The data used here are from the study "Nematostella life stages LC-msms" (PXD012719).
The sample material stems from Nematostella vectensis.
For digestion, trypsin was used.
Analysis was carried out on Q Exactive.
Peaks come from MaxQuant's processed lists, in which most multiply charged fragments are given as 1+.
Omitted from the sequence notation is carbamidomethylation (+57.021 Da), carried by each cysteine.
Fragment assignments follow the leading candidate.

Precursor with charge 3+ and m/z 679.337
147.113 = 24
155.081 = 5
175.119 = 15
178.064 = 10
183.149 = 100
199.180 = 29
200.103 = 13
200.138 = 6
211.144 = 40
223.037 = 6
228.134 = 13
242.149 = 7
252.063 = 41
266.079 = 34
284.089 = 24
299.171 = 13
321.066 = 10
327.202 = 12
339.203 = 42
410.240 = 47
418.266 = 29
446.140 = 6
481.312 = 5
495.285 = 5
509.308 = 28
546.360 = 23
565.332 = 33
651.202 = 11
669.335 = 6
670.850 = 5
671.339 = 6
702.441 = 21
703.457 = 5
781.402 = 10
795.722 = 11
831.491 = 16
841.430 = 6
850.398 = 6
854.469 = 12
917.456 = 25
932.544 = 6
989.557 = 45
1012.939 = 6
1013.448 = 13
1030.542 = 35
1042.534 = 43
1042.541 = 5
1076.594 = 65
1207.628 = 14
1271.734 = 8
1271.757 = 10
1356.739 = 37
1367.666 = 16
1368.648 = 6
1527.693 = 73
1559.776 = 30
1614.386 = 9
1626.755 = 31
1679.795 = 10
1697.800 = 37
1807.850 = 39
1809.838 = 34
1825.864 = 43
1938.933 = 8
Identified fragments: y1 at 147.113, a2 at 183.149, internal QA at 200.103, b2 at 211.144, internal IQ at 242.149, internal QAV at 299.171, internal CC at 321.066, b3 at 339.203, b4 at 410.240, y4 at 418.266, a5 at 481.312, y10²⁺ at 495.285, b5 at 509.308, y5 at 546.360, b6 at 669.335, y8 at 831.491, y9 at 932.544, y10 at 989.557, y11 at 1076.594, y12 at 1207.628, y13 at 1367.666, y14 at 1527.693, y15 at 1626.755, y16-H2O at 1679.795, y16 at 1697.800, y17-H2O at 1807.850, y17 at 1825.864, y18 at 1938.933
Sequences that fit:
1. PIQAVCCMSGTEGVKGTIK (99%)
Modifications: only the fixed ones
Chemical formula: C84H146N24O28S3
Calculated mass: 2034.9901 Da
Explained intensity: 57%
Cleavages seen: 14 of 18
Species: Nematostella vectensis
Neutral mass: 2034.989 Da
Order not shown by the fragments: E12-V14, G16-I18